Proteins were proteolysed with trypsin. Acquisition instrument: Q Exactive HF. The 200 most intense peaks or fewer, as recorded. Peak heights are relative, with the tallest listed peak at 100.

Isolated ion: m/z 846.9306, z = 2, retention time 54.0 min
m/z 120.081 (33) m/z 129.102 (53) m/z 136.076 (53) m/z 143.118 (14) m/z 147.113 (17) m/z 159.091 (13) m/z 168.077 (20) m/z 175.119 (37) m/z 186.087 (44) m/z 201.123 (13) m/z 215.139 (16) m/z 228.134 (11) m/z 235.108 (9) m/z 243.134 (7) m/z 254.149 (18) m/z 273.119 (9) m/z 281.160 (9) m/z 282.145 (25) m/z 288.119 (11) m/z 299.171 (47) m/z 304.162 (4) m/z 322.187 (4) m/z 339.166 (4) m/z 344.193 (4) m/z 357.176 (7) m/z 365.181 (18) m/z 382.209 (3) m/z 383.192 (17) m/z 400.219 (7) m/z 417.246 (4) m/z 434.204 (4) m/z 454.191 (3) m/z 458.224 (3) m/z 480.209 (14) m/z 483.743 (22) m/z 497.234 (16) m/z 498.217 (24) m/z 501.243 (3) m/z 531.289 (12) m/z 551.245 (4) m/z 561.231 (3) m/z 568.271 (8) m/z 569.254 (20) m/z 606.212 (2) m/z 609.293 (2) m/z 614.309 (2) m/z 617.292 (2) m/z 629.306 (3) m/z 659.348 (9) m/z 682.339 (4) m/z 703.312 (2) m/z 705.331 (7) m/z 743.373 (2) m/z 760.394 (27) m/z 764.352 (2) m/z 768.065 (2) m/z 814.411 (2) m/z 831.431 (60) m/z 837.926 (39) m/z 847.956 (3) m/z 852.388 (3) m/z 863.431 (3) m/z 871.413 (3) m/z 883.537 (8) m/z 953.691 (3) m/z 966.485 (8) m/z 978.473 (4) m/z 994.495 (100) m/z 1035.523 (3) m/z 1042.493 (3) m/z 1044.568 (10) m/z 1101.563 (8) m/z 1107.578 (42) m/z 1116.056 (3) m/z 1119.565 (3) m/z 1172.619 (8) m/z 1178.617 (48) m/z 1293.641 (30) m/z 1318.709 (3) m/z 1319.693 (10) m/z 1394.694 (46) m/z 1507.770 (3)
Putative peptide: QGITDALYATQNLER - very strong, 99%
Modified residues: none
Molecular formula: C72H117N21O26
Calculated monoisotopic mass: 1691.8479 Da
Precursor error: -0.7 ppm
Explained intensity: 70%
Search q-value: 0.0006
Measured neutral mass: 1691.847 Da
What each peak is:
mz,ion
136.08,Imm-Y
168.08,b2-H2O
175.12,y1
186.09,b2
215.14,int IT
228.13,int NL
235.11,int YA
243.13,int LE
281.16,b3-H2O
282.15,b3-NH3
288.12,int TDA
299.17,b3
304.16,y2
339.17,int NLE-H2O
357.18,int NLE
382.21,b4-H2O
383.19,b4-NH3
400.22,b4
417.25,y3
497.23,b5-H2O
498.22,b5-NH3
531.29,y4
568.27,b6-H2O
569.25,b6-NH3
659.35,y5
682.34,b7-NH3
743.37,y6-NH3
760.39,y6
814.41,y7-NH3
831.43,y7
837.93,precursor-H2O²⁺
994.50,y8
1107.58,y9
1178.62,y10
1293.64,y11
1394.69,y12
1507.77,y13